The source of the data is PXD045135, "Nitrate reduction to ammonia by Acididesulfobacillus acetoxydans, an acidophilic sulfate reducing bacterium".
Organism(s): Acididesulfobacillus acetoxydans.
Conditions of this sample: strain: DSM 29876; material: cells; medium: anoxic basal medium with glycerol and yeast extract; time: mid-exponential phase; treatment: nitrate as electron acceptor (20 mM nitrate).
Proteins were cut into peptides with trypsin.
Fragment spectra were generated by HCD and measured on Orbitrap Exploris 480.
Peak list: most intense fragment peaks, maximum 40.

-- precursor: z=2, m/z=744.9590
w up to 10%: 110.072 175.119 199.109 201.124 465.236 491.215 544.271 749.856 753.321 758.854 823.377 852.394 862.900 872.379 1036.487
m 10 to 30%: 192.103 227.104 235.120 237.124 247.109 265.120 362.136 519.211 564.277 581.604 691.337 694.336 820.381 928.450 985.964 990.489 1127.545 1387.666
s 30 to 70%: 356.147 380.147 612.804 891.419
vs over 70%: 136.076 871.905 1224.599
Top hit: APARPNPIALTLVR
Assignment confidence: low
Runners-up: n/a
Observed mass: 1487.903 Da
Fragment annotation: 175.119 y1
Further peaks fit a co-eluting peptide: YTDLPEEYPHVAEFHTMR/3 at m/z 745.68, with 265.120 b2, 380.147 b3, 691.337 y5, 820.381 y6, 891.419 y7, 990.489 y8, 1127.545 y9, 1224.599 y10, 1387.666 y11